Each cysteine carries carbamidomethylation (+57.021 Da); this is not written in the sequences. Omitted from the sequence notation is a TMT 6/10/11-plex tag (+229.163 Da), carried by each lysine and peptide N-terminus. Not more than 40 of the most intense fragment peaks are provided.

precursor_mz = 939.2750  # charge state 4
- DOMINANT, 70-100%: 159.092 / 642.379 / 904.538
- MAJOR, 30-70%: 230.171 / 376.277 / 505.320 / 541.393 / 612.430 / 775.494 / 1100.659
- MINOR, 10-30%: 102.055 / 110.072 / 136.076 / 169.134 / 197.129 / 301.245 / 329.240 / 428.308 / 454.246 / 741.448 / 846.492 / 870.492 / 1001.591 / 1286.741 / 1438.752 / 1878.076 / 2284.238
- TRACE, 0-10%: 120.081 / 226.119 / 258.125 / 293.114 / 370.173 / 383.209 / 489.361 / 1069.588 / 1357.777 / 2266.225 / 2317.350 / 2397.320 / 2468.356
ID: VVLAYEPVWAIGTGKTATP[Oxidation]QQAQEVHEK [leaning, 70%] or another sequence or form [doubtful, 30%]
Neutral mass: 3753.071 Da
Ions assigned:
b6 904.538
imm W 159.092
y3 642.379
tag ion 230.171
b4 612.430
y1 376.277
b5 775.494
y2 505.320
b8 1100.659
b3 541.393
b2 428.308
b1 329.240
imm Y 136.076
imm H 110.072
y4 741.448
int PV-CO 169.134
b7 1001.591
b9 1286.741
y5 870.492
y17 2284.238
int PV 197.129
a1 301.245
y10 1438.752
int PVWA 454.246
imm E 102.055
y17-H2O 2266.225
int WA 258.125
int PVW 383.209
y7 1069.588
y18 2397.320
int P[Oxidation]QQ 370.173
int YE 293.114
y19 2468.356
b10 1357.777

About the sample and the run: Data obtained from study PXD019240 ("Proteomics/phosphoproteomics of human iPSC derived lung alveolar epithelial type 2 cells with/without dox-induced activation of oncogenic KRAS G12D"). The sample derives from Homo sapiens. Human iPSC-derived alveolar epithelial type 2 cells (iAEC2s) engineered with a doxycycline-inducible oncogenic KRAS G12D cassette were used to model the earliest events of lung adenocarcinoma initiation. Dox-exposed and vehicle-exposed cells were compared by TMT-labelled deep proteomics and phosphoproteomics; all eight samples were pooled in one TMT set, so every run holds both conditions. Conditions of this sample: strain: iPSC line with NKX2-1 GFP and SFTPC tdTomato reporters; material: iPSC-derived alveolar epithelial type 2 cells; genotype: doxycycline-inducible KRAS G12D in AAVS1; extract: whole proteome; tmt mix: doxycycline vs vehicle. Enzymatic digestion was performed using trypsin. Data were collected on Q Exactive HF-X. These are deconvoluted peaks, so an ion of higher charge, the precursor included, can appear at its 1+ m/z.